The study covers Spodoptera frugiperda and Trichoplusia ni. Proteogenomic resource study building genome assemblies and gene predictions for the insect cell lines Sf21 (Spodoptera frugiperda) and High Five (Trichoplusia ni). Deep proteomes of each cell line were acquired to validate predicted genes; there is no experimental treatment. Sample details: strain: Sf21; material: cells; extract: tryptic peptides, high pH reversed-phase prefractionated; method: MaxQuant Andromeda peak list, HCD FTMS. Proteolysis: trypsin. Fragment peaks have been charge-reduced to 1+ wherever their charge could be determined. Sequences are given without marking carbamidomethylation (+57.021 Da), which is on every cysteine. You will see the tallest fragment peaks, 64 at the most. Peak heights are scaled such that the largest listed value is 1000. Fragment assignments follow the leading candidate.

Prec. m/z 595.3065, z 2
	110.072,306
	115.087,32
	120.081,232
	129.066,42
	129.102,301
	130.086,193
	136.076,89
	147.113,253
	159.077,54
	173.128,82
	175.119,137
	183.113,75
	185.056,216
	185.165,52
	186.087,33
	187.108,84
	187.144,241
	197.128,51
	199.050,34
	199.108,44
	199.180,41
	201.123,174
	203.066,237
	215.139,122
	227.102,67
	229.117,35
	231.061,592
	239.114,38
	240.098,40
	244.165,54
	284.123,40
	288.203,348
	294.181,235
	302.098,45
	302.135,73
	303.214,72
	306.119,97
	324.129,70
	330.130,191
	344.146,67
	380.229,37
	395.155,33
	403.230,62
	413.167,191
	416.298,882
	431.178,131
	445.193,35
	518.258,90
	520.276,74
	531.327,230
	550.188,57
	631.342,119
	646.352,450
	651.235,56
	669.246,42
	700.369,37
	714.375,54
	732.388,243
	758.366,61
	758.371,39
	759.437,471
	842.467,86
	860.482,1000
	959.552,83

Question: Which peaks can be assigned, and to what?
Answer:
129.102: y1-H2O
130.086: y1-NH3
147.113: y1
173.128: internal VT-CO
183.113: internal VT-H2O
187.144: internal TL-CO
197.128: internal TL-H2O
201.123: internal VT
203.066: a2
215.139: internal TL
229.117: internal LD
231.061: b2
302.135: a3
303.214: y2
330.130: b3
344.146: internal LDD
413.167: b4-H2O
416.298: y3
431.178: b4
445.193: internal TLDD
531.327: y4
646.352: y5
759.437: y6
842.467: y7-H2O
860.482: y7
959.552: y8

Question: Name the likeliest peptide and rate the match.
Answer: DDVTLDDIRK (near certain)

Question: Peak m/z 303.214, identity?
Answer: m/z 303.214 is y2: the last 2 residues (RK), charge 1+.

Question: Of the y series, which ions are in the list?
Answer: y1, y2, y3, y4, y5, y6, y7 and y8.

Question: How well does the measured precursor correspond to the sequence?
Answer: We calculate m/z 595.3066, so the error is -0.2 ppm.

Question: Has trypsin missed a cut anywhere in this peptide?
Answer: 1, on the C-terminal side of R9.